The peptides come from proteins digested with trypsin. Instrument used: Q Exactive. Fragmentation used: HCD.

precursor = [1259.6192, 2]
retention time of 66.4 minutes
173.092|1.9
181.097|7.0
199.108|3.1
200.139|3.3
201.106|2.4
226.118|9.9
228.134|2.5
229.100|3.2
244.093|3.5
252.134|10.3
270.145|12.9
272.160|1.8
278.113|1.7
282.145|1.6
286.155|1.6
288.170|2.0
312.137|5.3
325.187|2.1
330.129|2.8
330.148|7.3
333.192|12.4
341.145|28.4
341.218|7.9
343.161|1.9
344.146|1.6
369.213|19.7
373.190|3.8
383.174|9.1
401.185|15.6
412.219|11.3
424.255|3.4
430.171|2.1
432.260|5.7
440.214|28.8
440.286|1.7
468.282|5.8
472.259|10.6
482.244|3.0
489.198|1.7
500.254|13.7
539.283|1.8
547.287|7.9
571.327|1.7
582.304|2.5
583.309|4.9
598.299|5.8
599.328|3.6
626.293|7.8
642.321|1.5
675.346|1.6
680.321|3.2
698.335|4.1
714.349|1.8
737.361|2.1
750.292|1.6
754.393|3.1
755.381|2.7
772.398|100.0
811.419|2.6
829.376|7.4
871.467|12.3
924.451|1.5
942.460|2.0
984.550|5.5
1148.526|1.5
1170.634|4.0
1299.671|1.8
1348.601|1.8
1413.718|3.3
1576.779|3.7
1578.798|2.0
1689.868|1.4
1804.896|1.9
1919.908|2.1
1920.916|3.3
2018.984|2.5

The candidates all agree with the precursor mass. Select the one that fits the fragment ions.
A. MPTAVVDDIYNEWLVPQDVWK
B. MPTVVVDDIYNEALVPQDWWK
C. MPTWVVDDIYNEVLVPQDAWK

Option A, MPTAVVDDIYNEWLVPQDVWK. Matched b and y ions: 24 for A, 3 for B and 6 for C.

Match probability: 99%
Explained peaks: 333.19 = y2 | 432.26 = y3 | 547.29 = y4 | 675.35 = y5 | 772.40 = y6 | 871.47 = y7 | 984.55 = y8 | 1170.63 = y9 | 1299.67 = y10 | 1413.72 = y11 | 1576.78 = y12 | 1689.87 = y13 | 1804.90 = y14 | 1919.91 = y15 | 2018.98 = y16 | 229.10 = b2 | 330.15 = b3 | 401.19 = b4 | 500.25 = b5 | 599.33 = b6 | 714.35 = b7 | 829.38 = b8 | 942.46 = b9 | 1348.60 = b12 | 754.39 = y6-H2O | 312.14 = b3-H2O | 383.17 = b4-H2O | 482.24 = b5-H2O | 924.45 = b9-H2O | 201.11 = a2 | 373.19 = a4 | 472.26 = a5 | 571.33 = a6 | 173.09 = internal-TA | 181.10 = internal-PT-H2O | 199.11 = internal-PT | 226.12 = internal-PQ | 244.09 = internal-NE | 252.13 = internal-PTA-H2O | 270.15 = internal-PTA | 272.16 = internal-TAV | 278.11 = internal-YN | 286.16 = internal-VW | 325.19 = internal-VPQ | 330.13 = internal-VDD | 341.15 = internal-PQD | 343.16 = internal-QDV | 344.15 = internal-DDI | 369.21 = internal-PTAV | 430.17 = internal-NEW | 440.21 = internal-VPQD | 468.28 = internal-PTAVV | 583.31 = internal-PTAVVD | 626.29 = internal-PQDVW | 1920.92 = y15 M+1